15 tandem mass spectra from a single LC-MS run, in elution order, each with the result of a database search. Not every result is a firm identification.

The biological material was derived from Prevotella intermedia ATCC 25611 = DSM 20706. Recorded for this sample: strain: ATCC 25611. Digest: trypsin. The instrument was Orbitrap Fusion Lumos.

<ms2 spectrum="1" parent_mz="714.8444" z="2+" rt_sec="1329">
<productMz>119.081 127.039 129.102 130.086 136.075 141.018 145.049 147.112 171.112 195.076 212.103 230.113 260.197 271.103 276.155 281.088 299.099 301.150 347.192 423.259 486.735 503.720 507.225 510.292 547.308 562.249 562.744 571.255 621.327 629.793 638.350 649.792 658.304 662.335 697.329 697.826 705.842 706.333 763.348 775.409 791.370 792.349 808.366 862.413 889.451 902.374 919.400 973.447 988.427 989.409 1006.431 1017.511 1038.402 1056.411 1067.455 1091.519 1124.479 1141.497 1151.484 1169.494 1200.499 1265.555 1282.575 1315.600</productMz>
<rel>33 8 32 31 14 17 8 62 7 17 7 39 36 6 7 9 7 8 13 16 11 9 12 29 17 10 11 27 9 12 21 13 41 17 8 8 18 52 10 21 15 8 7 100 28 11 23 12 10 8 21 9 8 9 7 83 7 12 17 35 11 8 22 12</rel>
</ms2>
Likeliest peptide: LGN(-nh3)GSQNHQSYLK
P(correct): 0.75
Next best: other, 0.25
Observed mass: 1427.674 Da
Explained peaks: 129.10 -> y_1-18, 130.09 -> y_1-17, 136.08 -> imm Y, 147.11 -> y_1, 171.11 -> b_2, 260.20 -> y_2, 299.10 -> internal GN(-nh3)GS, 423.26 -> y_3, 503.72 -> b_10(2+), 510.29 -> y_4, 621.33 -> y_5-17, 629.79 -> y_11(2+), 638.35 -> y_5, 649.79 -> y_12-17(2+), 658.30 -> y_12(2+), 705.84 -> precursor-18(2+), 706.33 -> precursor-17(2+), 775.41 -> y_6, 889.45 -> y_7, 902.37 -> b_9-17, 919.40 -> b_9, 988.43 -> b_10-18, 989.41 -> b_10-17, 1006.43 -> b_10, 1017.51 -> y_8, 1141.50 -> a_11, 1151.48 -> b_11-18, 1169.49 -> b_11, 1265.56 -> b_12-17, 1282.58 -> b_12, 1315.60 -> y_12

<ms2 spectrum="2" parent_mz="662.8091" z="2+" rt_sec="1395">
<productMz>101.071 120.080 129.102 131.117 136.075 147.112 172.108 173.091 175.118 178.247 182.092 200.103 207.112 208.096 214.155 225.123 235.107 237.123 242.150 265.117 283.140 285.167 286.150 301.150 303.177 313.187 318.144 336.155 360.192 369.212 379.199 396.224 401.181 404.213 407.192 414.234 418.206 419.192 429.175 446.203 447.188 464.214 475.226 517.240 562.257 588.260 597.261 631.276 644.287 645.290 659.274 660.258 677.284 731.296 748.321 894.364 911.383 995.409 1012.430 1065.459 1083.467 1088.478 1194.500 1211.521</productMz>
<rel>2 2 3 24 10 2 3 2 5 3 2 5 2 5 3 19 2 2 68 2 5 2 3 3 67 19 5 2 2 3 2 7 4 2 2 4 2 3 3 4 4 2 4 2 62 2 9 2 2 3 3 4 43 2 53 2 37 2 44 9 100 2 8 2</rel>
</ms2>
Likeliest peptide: IQATYAN(deam)SGDQR
P(correct): 0.99
Bond coverage: 11 of 11 | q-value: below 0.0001 | Observed mass: 1323.604 Da | Residues the ladder does not order: none
Explained peaks: 101.07 -> imm Q, 136.08 -> imm Y, 172.11 -> internal QA-28, 173.09 -> internal AT, 175.12 -> y_1, 200.10 -> internal QA, 207.11 -> internal YA-28, 214.16 -> a_2, 225.12 -> b_2-17, 235.11 -> internal YA, 237.12 -> internal TY-28, 242.15 -> b_2, 265.12 -> internal TY, 283.14 -> internal QAT-18, 285.17 -> y_2-18, 286.15 -> y_2-17, 301.15 -> internal QAT, 303.18 -> y_2, 313.19 -> b_3, 318.14 -> internal ATY-18, 336.16 -> internal ATY, 396.22 -> b_4-18, 401.18 -> y_3-17, 407.19 -> internal ATYA, 414.23 -> b_4, 418.21 -> y_3, 447.19 -> y_8-18(2+), 464.21 -> internal QATY, 475.23 -> y_4, 562.26 -> y_5, 597.26 -> y_11-18(2+), 659.27 -> y_6-18, 660.26 -> y_6-17, 677.28 -> y_6, 731.30 -> y_7-17, 748.32 -> y_7, 894.36 -> y_8-17, 911.38 -> y_8, 995.41 -> y_9-17, 1012.43 -> y_9, 1065.46 -> y_10-18, 1083.47 -> y_10, 1194.50 -> y_11-17, 1211.52 -> y_11

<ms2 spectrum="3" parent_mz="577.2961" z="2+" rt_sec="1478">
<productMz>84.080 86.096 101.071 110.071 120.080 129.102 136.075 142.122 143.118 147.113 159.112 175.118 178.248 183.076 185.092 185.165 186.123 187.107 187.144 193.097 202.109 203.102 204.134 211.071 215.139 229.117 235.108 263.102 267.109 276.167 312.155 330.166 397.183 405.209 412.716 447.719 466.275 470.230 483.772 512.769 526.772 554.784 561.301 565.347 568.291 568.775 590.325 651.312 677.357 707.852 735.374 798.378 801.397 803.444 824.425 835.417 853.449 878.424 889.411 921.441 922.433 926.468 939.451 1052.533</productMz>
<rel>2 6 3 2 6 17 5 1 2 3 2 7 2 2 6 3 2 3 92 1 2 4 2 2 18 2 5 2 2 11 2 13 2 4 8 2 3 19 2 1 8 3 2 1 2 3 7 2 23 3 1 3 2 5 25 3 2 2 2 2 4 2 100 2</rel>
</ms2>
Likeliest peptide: TIDFSK(cam)ETR
P(correct): 0.75
Next best: other, 0.25
Observed mass: 1152.578 Da
Explained peaks: 86.10 -> imm L/I, 120.08 -> imm F, 175.12 -> y_1, 187.14 -> a_2, 215.14 -> b_2, 229.12 -> internal ID, 235.11 -> internal FS, 263.10 -> internal DF, 276.17 -> y_2, 312.16 -> b_3-18, 330.17 -> b_3, 405.21 -> y_3, 412.72 -> y_6(2+), 470.23 -> y_7(2+), 526.77 -> y_8(2+), 568.29 -> precursor-18(2+), 590.33 -> y_4, 677.36 -> y_5, 824.43 -> y_6, 878.42 -> b_7, 921.44 -> y_7-18, 922.43 -> y_7-17, 939.45 -> y_7, 1052.53 -> y_8

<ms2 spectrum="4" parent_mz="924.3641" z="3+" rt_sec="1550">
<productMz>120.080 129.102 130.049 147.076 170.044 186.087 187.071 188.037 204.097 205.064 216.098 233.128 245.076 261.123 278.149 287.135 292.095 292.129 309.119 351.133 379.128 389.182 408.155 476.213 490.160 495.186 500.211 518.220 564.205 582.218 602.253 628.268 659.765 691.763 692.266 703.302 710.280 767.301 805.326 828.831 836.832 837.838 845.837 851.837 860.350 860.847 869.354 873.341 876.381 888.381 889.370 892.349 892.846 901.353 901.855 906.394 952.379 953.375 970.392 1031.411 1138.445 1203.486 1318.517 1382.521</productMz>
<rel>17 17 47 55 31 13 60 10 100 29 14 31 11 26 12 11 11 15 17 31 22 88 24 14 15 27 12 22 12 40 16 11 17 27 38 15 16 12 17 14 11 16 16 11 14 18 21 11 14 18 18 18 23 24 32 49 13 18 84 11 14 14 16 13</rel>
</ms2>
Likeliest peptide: KKDNNM(diox)EMDEDFGSQPYQSSGM(ox)GQ
P(correct): 0.45
Next best: KKDNNMEM(diox)DEDFGSQPYQSSGM(ox)GQ, 0.40; other, 0.15
Taxon: Prevotella intermedia | Observed mass: 2770.070 Da
Explained peaks for the first candidate: 120.08 -> imm F, 129.10 -> b_2(2+), 130.05 -> y_1-17, 147.08 -> y_1, 186.09 -> y_2-18, 187.07 -> y_2-17, 204.10 -> y_2, 205.06 -> internal GM(ox), 216.10 -> internal SQ, 233.13 -> internal PY-28, 245.08 -> internal DE, 261.12 -> internal PY, 287.14 -> y_3-64, 292.10 -> internal SGM(ox), 292.13 -> internal YQ, 351.13 -> y_3, 379.13 -> internal SSGM(ox), 389.18 -> internal QPY, 408.16 -> y_4, 476.21 -> internal SQPY, 495.19 -> y_5, 518.22 -> y_6-64, 564.21 -> y_6-18, 582.22 -> y_6, 691.76 -> b_11(2+), 692.27 -> y_7-18, 710.28 -> y_7, 873.34 -> y_8, 892.35 -> b_15-18(2+), 892.85 -> b_15-17(2+), 901.35 -> b_15(2+), 901.86 -> b_15(2+) iso1, 906.39 -> y_9-64, 952.38 -> y_9-18, 953.38 -> y_9-17, 970.39 -> y_9, 1031.41 -> b_17(2+), 1138.45 -> b_9, 1382.52 -> b_11

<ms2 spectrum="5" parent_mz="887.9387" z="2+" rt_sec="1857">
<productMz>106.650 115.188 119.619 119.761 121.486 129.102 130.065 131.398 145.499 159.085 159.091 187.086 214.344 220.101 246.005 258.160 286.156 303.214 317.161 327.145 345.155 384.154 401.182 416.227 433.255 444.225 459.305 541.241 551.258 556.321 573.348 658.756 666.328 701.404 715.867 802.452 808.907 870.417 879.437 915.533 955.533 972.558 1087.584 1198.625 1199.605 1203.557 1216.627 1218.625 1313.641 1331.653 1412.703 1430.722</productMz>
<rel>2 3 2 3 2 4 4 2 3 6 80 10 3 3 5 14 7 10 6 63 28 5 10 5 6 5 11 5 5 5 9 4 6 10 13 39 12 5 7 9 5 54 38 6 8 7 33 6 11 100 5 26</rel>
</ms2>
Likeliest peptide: GTWVDEN(deam)GITQNGVRK
P(correct): 0.99
Bond coverage: 12 of 15 | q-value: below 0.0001 | Taxon: Prevotella intermedia | Observed mass: 1773.863 Da | Residues the ladder does not order: G1-T2, G13-V14, R15-K16
Explained peaks: 129.10 -> y_1-18, 159.09 -> imm W, 258.16 -> internal WV-28, 286.16 -> internal WV, 303.21 -> y_2, 317.16 -> a_3, 327.15 -> b_3-18, 345.16 -> b_3, 401.18 -> internal WVD, 416.23 -> a_4, 444.23 -> b_4, 459.31 -> y_4, 541.24 -> b_5-18, 556.32 -> y_5-17, 573.35 -> y_5, 666.33 -> y_12(2+), 701.40 -> y_6, 715.87 -> y_13(2+), 802.45 -> y_7, 808.91 -> y_14(2+), 915.53 -> y_8, 955.53 -> y_9-17, 972.56 -> y_9, 1087.58 -> y_10, 1198.63 -> y_11-18, 1199.61 -> y_11-17, 1216.63 -> y_11, 1313.64 -> y_12-18, 1331.65 -> y_12, 1412.70 -> y_13-18, 1430.72 -> y_13

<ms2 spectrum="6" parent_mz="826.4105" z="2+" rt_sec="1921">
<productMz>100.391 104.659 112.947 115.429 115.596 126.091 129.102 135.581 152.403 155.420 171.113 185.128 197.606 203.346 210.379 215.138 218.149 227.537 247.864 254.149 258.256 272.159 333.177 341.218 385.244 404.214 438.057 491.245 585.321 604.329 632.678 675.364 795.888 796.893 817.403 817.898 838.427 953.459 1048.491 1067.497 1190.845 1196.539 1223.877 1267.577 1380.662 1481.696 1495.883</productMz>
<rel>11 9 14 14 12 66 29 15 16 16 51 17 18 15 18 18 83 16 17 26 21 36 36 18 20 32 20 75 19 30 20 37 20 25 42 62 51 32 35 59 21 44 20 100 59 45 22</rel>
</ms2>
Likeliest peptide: (ac)-KTLAENDYALSADAK
P(correct): 0.90
Bond coverage: 13 of 14 | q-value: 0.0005 | Observed mass: 1650.806 Da | Residues the ladder does not order: A14-K15
Explained peaks: 129.10 -> y_1-18, 171.11 -> b_1, 185.13 -> internal LA, 215.14 -> internal TL, 218.15 -> y_2, 254.15 -> b_2-18, 272.16 -> b_2, 333.18 -> y_3, 385.24 -> b_3, 404.21 -> y_4, 491.25 -> y_5, 585.32 -> b_5, 604.33 -> y_6, 675.36 -> y_7, 817.40 -> precursor-18(2+), 817.90 -> precursor-17(2+), 838.43 -> y_8, 953.46 -> y_9, 1048.49 -> b_9, 1067.50 -> y_10, 1196.54 -> y_11, 1267.58 -> y_12, 1380.66 -> y_13, 1481.70 -> y_14

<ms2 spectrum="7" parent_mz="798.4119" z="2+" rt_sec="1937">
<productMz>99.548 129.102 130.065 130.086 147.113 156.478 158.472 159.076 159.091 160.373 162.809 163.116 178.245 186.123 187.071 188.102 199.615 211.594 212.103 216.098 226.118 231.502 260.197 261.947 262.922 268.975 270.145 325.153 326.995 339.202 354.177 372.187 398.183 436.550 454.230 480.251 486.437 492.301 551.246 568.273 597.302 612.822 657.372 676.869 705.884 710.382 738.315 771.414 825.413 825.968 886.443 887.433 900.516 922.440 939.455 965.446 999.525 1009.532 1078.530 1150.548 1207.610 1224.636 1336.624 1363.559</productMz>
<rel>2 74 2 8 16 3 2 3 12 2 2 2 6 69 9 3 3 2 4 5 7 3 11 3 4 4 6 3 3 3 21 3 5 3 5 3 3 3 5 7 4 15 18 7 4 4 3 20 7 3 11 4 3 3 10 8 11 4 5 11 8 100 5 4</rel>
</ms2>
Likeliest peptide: GEGKPQLDNPNWLK
P(correct): 0.99
Bond coverage: 10 of 13 | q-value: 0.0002 | Observed mass: 1594.809 Da | Cleavage: one end was not made by the enzyme | Residues the ladder does not order: G1-E2, P5-Q6, P10-N11
Explained peaks: 129.10 -> y_1-18, 130.09 -> y_1-17, 147.11 -> y_1, 159.08 -> a_2, 159.09 -> imm W, 186.12 -> internal GK, 187.07 -> b_2, 212.10 -> internal NP, 216.10 -> a_3, 226.12 -> internal PQ, 260.20 -> y_2, 339.20 -> internal PQL, 354.18 -> b_4-18, 372.19 -> b_4, 398.18 -> internal PNW, 454.23 -> internal PQLD, 568.27 -> internal PQLDN, 597.30 -> b_6, 612.82 -> y_10(2+), 657.37 -> y_5, 676.87 -> y_11(2+), 710.38 -> b_7, 771.41 -> y_6, 825.41 -> b_8, 886.44 -> y_7, 939.46 -> b_9, 999.53 -> y_8, 1150.55 -> b_11, 1207.61 -> y_10-17, 1224.64 -> y_10, 1336.62 -> b_12

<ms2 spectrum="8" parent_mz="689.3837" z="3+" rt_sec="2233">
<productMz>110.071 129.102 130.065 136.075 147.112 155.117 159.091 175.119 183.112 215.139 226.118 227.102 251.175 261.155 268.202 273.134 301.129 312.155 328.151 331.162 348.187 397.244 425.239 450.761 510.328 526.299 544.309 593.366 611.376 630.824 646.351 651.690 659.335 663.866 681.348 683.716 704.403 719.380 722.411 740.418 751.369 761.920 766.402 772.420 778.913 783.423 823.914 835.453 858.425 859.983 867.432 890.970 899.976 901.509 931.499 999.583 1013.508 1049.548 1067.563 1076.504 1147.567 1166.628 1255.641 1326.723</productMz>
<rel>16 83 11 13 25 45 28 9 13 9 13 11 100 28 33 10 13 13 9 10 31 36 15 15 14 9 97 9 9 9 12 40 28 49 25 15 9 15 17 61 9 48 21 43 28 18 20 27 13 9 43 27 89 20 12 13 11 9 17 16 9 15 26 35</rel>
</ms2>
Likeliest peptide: (+26)-IKELTEPETVKLDPVSNK
P(correct): 0.85
Next best: other, 0.15
Bond coverage: 13 of 17 | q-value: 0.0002 | Observed mass: 2065.129 Da | Residues the ladder does not order: I1-K2, P7-T9, P14-V15
Explained peaks: 129.10 -> y_1-18, 147.11 -> y_1, 215.14 -> internal LT, 227.10 -> internal EP, 251.18 -> b_2-17, 261.16 -> y_2, 268.20 -> b_2, 312.16 -> internal DPV, 328.15 -> internal TEP, 331.16 -> y_3-17, 348.19 -> y_3, 397.24 -> b_3, 425.24 -> internal LDPV, 450.76 -> y_8(2+), 510.33 -> b_4, 526.30 -> y_5-18, 544.31 -> y_5, 593.37 -> b_5-18, 611.38 -> b_5, 659.34 -> y_6, 663.87 -> y_12(2+), 704.40 -> b_12(2+), 719.38 -> y_13-18(2+), 722.41 -> b_6-18, 740.42 -> b_6, 761.92 -> b_13(2+), 772.42 -> y_7, 778.91 -> y_14(2+), 835.45 -> y_15(2+), 859.98 -> b_15(2+), 890.97 -> y_16-18(2+), 899.98 -> y_16(2+), 999.58 -> y_9, 1049.55 -> b_9-18, 1067.56 -> b_9, 1166.63 -> b_10, 1326.72 -> y_12

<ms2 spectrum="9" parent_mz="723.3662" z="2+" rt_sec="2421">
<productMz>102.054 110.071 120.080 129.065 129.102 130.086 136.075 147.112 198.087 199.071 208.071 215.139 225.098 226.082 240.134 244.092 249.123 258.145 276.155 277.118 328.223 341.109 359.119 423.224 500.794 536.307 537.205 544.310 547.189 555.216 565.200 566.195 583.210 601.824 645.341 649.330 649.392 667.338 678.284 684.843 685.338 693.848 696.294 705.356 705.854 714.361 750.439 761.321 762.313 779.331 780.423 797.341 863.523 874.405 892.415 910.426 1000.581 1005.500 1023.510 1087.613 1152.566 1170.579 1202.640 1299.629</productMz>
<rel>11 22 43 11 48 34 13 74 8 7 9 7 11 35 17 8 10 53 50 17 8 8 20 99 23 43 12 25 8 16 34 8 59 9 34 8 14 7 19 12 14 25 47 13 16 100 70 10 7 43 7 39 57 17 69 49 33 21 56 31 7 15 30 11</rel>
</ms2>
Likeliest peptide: (ac)-NSDSHITIIFEK
P(correct): 0.90
Bond coverage: 11 of 11 | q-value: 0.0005 | Observed mass: 1444.718 Da | Residues the ladder does not order: none
Explained peaks: 102.05 -> imm E, 110.07 -> imm H, 120.08 -> imm F, 129.07 -> a_1, 129.10 -> y_1-18, 130.09 -> y_1-17, 147.11 -> y_1, 215.14 -> internal IT, 225.10 -> internal SH, 226.08 -> b_2-18, 244.09 -> b_2, 249.12 -> internal FE-28, 258.15 -> y_2-18, 276.16 -> y_2, 277.12 -> internal FE, 328.22 -> internal ITI, 341.11 -> b_3-18, 359.12 -> b_3, 423.22 -> y_3, 500.79 -> y_8(2+), 536.31 -> y_4, 544.31 -> y_9(2+), 555.22 -> a_5, 565.20 -> b_5-18, 583.21 -> b_5, 601.82 -> y_10(2+), 645.34 -> y_11(2+), 649.39 -> y_5, 678.28 -> b_6-18, 696.29 -> b_6, 714.36 -> precursor-18(2+), 750.44 -> y_6, 779.33 -> b_7-18, 797.34 -> b_7, 863.52 -> y_7, 892.42 -> b_8-18, 910.43 -> b_8, 1000.58 -> y_8, 1005.50 -> b_9-18, 1023.51 -> b_9, 1087.61 -> y_9, 1152.57 -> b_10-18, 1170.58 -> b_10, 1202.64 -> y_10, 1299.63 -> b_11

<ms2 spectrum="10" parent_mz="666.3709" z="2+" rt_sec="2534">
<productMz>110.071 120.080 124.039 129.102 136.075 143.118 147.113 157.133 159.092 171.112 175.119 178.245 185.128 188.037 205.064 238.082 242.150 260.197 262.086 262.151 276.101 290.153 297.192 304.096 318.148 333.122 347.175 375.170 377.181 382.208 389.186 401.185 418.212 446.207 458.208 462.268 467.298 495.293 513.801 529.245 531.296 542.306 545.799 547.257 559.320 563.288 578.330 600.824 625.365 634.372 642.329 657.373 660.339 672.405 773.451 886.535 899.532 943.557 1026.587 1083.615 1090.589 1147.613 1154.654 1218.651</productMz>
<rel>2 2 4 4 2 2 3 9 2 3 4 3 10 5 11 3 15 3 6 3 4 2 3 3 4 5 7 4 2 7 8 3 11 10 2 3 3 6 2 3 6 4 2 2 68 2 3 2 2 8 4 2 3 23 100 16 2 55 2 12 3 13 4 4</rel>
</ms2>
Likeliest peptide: IAGM(ox)GITLPSLSR
P(correct): 0.99
Bond coverage: 11 of 12 | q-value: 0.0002 | Observed mass: 1330.727 Da | Cleavage: one end was not made by the enzyme | Residues the ladder does not order: S10-L11
Explained peaks: 143.12 -> internal GI-28, 157.13 -> a_2, 171.11 -> internal GI, 175.12 -> y_1, 185.13 -> b_2, 205.06 -> internal GM(ox), 242.15 -> b_3, 262.09 -> internal GM(ox)G, 262.15 -> y_2, 276.10 -> internal AGM(ox), 318.15 -> internal M(ox)GI, 333.12 -> internal AGM(ox)G, 375.17 -> internal GM(ox)GI, 382.21 -> b_5-64, 389.19 -> b_4, 418.21 -> a_5, 446.21 -> b_5, 462.27 -> y_4, 495.29 -> b_6-64, 513.80 -> y_10-64(2+), 545.80 -> y_10(2+), 559.32 -> y_5, 600.82 -> y_12-18(2+), 634.37 -> precursor-64(2+), 642.33 -> b_7-18, 660.34 -> b_7, 672.41 -> y_6, 773.45 -> y_7, 886.54 -> y_8, 943.56 -> y_9, 1026.59 -> y_10-64, 1083.62 -> y_11-64, 1090.59 -> y_10, 1147.61 -> y_11, 1154.65 -> y_12-64, 1218.65 -> y_12

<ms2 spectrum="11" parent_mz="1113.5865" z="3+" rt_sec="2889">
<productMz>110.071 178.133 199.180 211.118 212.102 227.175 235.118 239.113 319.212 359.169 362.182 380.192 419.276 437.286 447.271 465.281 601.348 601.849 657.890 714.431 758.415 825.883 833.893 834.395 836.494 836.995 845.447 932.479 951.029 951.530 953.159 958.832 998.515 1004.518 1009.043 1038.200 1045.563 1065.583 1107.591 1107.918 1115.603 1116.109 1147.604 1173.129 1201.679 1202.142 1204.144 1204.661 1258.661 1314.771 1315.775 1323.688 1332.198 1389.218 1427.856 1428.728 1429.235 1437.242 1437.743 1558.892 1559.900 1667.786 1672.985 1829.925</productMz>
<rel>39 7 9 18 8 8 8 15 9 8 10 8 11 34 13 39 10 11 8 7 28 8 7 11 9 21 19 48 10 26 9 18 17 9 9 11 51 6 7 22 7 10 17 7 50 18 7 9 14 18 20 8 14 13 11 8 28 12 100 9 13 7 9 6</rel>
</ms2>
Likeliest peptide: unassigned
Observed mass: 3337.738 Da

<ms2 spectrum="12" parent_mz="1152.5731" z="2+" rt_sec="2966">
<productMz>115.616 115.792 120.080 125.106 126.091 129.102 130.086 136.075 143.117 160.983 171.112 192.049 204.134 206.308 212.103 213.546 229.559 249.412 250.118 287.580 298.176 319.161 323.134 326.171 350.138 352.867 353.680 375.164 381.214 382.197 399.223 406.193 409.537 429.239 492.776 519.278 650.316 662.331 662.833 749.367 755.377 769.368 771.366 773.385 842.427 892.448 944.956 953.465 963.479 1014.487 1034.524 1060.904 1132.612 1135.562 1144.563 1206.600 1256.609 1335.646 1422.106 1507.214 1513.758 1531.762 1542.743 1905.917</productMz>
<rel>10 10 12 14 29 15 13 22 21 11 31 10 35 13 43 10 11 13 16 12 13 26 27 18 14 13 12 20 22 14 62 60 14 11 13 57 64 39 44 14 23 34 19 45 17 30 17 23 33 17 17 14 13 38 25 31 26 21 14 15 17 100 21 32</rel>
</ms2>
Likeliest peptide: (ac)-KVEPNYPVEATAAEIMLSDGK
P(correct): 0.75
Next best: K(ac)VEPNYPVEATAAEIMLSDGK, 0.10
Observed mass: 2303.132 Da
Explained peaks for the first candidate: 129.10 -> y_1-18, 130.09 -> y_1-17, 136.08 -> imm Y, 143.12 -> a_1, 171.11 -> b_1, 204.13 -> y_2, 212.10 -> internal PN, 319.16 -> y_3, 326.17 -> internal VEP, 375.16 -> internal PNY, 381.21 -> b_3-18, 382.20 -> b_3-17, 399.22 -> b_3, 406.19 -> y_4, 519.28 -> y_5, 650.32 -> y_6, 662.33 -> b_12-18(2+), 662.83 -> b_12-18(2+) iso1, 755.38 -> b_6-18, 773.39 -> b_6, 892.45 -> y_8, 944.96 -> y_18-17(2+), 953.47 -> y_18(2+), 963.48 -> y_9, 1034.52 -> y_10, 1135.56 -> y_11, 1206.60 -> y_12, 1335.65 -> y_13, 1513.76 -> y_15-18, 1531.76 -> y_15, 1905.92 -> y_18

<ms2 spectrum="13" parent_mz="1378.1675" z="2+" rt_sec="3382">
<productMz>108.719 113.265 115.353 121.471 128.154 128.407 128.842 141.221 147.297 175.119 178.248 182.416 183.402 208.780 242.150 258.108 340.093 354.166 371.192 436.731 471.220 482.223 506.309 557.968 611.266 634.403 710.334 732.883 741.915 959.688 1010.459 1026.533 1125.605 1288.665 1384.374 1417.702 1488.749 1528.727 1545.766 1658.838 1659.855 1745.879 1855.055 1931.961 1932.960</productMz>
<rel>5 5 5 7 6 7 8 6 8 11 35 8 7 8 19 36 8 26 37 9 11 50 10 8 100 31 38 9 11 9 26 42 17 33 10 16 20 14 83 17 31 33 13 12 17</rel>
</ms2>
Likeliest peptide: (pyro)-EELQEVNWSLGAEYVYNDKFALR
P(correct): 0.75
Next best: other, 0.25
Observed mass: 2754.320 Da
Explained peaks: 175.12 -> y_1, 242.15 -> internal LQ, 258.11 -> internal QE, 354.17 -> b_3, 371.19 -> internal ELQ, 471.22 -> internal QEVN, 482.22 -> b_4, 506.31 -> y_4, 611.27 -> b_5, 634.40 -> y_5, 710.33 -> b_6, 1010.46 -> b_8, 1026.53 -> y_8, 1125.61 -> y_9, 1288.67 -> y_10, 1417.70 -> y_11, 1488.75 -> y_12, 1528.73 -> y_13-17, 1545.77 -> y_13, 1658.84 -> y_14, 1659.86 -> y_14 iso1, 1745.88 -> y_15, 1931.96 -> y_16, 1932.96 -> y_16 iso1

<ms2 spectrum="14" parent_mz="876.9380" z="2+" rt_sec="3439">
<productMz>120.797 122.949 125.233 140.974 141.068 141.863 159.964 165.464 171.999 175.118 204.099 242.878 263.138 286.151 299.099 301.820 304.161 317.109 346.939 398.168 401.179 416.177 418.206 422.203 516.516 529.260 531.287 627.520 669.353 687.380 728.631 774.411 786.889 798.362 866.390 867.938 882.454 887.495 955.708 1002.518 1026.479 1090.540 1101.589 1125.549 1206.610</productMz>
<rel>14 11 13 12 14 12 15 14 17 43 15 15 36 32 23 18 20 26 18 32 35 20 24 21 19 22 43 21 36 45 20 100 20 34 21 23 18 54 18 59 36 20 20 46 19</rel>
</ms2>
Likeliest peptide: DNSVLVVDLSGVLNER, carrying an aluminium ion in place of three protons (+23.958 Da) at an undetermined site
P(correct): 0.90
Observed mass: 1751.861 Da
Explained peaks: 175.12 -> y_1, 286.15 -> y_2-18, 299.10 -> b_3-18, 304.16 -> y_2, 317.11 -> b_3, 398.17 -> b_4-18, 401.18 -> y_3-17, 416.18 -> b_4, 418.21 -> y_3, 529.26 -> b_5, 531.29 -> y_4, 669.35 -> y_12(2+), 687.38 -> y_6, 774.41 -> y_7, 866.39 -> b_8, 867.94 -> precursor-18(2+), 887.50 -> y_8, 1026.48 -> y_9, 1125.55 -> y_10, 1206.61 -> y_11-18

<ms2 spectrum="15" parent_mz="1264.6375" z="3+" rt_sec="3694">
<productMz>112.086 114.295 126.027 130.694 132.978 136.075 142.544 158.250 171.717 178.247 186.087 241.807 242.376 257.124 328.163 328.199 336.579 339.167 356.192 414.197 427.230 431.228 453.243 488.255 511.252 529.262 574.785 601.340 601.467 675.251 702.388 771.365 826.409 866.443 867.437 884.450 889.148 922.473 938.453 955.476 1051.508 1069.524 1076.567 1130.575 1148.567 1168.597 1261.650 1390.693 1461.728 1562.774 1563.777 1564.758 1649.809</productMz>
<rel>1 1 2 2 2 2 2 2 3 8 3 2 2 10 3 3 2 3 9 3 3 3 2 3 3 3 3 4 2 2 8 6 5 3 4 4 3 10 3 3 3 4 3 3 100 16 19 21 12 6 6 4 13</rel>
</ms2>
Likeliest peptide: unidentified
Observed mass: 3790.891 Da